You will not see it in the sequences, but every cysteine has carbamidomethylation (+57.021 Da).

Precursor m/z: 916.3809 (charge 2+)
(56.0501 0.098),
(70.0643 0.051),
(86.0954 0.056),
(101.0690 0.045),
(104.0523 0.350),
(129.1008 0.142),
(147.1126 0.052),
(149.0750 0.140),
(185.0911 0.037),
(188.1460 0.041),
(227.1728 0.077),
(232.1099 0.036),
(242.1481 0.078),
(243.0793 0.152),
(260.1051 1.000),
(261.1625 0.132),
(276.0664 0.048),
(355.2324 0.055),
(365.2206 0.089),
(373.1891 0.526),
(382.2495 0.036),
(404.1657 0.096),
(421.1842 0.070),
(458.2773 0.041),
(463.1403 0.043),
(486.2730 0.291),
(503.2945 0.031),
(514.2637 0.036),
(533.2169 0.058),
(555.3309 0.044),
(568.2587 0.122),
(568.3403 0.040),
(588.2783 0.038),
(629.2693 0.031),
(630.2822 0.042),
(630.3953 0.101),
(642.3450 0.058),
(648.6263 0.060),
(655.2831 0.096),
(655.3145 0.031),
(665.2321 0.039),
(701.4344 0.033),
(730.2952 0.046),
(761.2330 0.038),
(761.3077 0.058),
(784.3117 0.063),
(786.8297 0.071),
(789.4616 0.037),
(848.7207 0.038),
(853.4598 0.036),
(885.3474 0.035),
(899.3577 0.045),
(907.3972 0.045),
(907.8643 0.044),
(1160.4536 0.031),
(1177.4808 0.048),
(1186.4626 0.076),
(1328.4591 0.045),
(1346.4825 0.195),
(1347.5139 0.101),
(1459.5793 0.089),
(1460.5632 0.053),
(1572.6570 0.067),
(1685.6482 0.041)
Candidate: MQIICCQNESFCNK
Certainty: near certain
Other candidates: nothing close
Modified residues: only the fixed ones
Mass error: -2.7 ppm
Bonds covered: 8 of 13
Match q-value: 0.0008
Neutral mass: 1830.747 Da
Labelled peaks: 147.11: y1 +K; 421.18: y3 +CN; 568.26: y4 +F; 655.28: y5 +S; 1186.46: y9; 1346.48: y10 +C; 1459.58: y11 +I; 730.30: y11++; 1572.66: y12 +I; 786.83: y12++; 260.11: b2 +MQ; 373.19: b3 +I; 486.27: b4 +I; 1177.48: b9; 1685.65: b13; 129.10: y1-H2O; 1328.46: y10-H2O; 665.23: y10-NH3++; 243.08: b2-NH3; 629.27: b5-NH3; 1160.45: b9-NH3; 232.11: a2; 458.28: a4; 907.86: precursor-NH3++; 227.17: int(II); 242.15: int(QI); 355.23: int(QII); 86.10: imm. L/I; 101.07: imm. Q; 104.05: imm. M

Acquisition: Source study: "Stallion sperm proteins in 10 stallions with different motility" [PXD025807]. The sample under study is from Equus caballus. Conditions of this sample: material: spermatozoa; method: reversed-phase UHPLC, positive ESI, Q-TOF, auto MS/MS, label-free. Protease for the digest: trypsin. The fragments were produced by CID.